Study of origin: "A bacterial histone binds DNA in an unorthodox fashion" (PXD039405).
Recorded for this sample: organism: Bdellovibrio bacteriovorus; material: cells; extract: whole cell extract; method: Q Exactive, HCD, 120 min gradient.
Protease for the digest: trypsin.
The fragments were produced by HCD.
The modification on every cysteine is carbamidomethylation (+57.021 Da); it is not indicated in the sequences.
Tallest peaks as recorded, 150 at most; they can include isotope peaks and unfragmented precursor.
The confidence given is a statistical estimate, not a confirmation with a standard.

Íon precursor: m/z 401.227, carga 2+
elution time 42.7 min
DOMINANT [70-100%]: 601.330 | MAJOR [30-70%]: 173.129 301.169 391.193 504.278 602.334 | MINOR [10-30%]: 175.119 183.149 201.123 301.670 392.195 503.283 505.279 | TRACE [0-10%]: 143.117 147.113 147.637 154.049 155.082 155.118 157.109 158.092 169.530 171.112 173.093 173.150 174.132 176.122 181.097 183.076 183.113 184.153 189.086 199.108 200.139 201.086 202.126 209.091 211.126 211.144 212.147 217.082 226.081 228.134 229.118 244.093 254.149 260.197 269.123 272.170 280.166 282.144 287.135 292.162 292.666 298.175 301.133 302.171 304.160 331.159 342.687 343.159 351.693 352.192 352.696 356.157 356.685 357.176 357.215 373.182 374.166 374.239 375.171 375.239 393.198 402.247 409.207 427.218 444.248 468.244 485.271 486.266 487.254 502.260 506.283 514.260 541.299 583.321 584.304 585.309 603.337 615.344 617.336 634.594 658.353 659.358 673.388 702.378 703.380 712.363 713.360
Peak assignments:
601.33	y5
391.19	y3
301.17	y5 2+
602.33	y5 isotope
504.28	y4
173.13	a2
183.15	int(PI-CO)
301.67	y5 2+ isotope
201.12	b2
175.12	y1
392.20	y3 isotope
505.28	y4 isotope
603.34	y5 2nd isotope
211.14	int(PI)
302.17	y5 2+ 2nd isotope
584.30	y5-NH3
374.17	y3-NH3
702.38	y6
174.13	a2 isotope
184.15	int(PI-CO) isotope
486.27	y4-H2O
351.69	y6 2+
583.32	y5-H2O
217.08	int(SE)
304.16	y2
202.13	b2 isotope
703.38	y6 isotope
506.28	y4 2nd isotope
292.16	y5-H2O 2+
298.18	b3
585.31	y5-NH3 isotope
487.25	y4-NH3
189.09	int(SE-CO)
158.09	y1-NH3
212.15	int(PI) isotope
183.11	b2-H2O
171.11	int(TP-CO)
427.22	int(PISE)
181.10	int(TP-H2O)
199.11	int(TP)
393.20	y3 2nd isotope
342.69	y6-H2O 2+
280.17	b3-H2O
352.19	y6 2+ isotope
292.67	y5-H2O 2+ isotope
287.14	y2-NH3
373.18	y3-H2O
352.70	y6 2+ 2nd isotope
176.12	y1 isotope
375.17	y3-NH3 isotope
157.11	y1-H2O
Proposed sequence: VTPISER (very strong)
Bond coverage: 6 of 6; Observed mass: 800.439 Da; Stretches of unproven order: none